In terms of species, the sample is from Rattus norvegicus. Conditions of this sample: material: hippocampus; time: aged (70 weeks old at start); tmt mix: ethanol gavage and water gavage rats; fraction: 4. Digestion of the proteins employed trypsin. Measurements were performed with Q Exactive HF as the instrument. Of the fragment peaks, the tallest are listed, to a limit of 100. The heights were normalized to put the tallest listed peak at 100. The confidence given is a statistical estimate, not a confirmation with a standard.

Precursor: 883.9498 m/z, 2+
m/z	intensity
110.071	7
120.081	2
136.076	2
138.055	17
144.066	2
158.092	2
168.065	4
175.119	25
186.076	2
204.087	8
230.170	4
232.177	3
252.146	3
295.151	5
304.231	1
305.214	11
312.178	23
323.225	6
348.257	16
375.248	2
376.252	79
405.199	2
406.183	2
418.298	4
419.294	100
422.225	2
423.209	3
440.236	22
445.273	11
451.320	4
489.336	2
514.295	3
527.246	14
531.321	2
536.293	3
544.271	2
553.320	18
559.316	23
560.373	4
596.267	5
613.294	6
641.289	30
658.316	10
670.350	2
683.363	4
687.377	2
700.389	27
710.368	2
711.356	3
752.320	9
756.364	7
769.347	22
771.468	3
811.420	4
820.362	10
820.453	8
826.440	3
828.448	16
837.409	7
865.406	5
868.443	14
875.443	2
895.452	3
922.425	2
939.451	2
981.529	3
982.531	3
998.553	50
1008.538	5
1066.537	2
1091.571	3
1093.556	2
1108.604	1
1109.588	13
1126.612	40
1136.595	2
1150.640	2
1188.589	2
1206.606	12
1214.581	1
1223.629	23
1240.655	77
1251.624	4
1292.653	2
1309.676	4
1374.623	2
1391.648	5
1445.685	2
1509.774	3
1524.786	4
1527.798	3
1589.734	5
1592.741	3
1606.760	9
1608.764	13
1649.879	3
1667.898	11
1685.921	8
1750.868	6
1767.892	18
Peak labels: 175.119 (y1+) | 312.178 (y2+) | 440.236 (y3+) | 553.320 (y4+) | 700.389 (y5+) | 828.448 (y6+) | 998.553 (y8+) | 1126.612 (y9+) | 1240.655 (y10+) | 1391.648 (y11+) | 376.252 (b1+) | 527.246 (b2+) | 641.289 (b3+) | 769.347 (b4+) | 939.451 (b6+) | 1214.581 (b8+) | 158.092 (y1-NH3+) | 295.151 (y2-NH3+) | 422.225 (y3-H2O+) | 423.209 (y3-NH3+) | 536.293 (y4-NH3+) | 683.363 (y5-NH3+) | 811.420 (y6-NH3+) | 868.443 (y7-NH3+) | 981.529 (y8-NH3+) | 1109.588 (y9-NH3+) | 1223.629 (y10-NH3+) | 1374.623 (y11-NH3+) | 752.320 (b4-NH3+) | 865.406 (b5-NH3+) | 922.425 (b6-NH3+) | 348.257 (a1+) | 613.294 (a3+) | 875.443 (parent-NH3++) | 110.071 (immonium H) | 120.081 (immonium F) | 305.214 (whole tag) | 982.531 (y8-NH3+ M+1)
Plausible peptides:
1) (+304.21)-AC(+47.98)NQLGQFLQHR, 90%
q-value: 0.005 | Observed mass: 1765.885 Da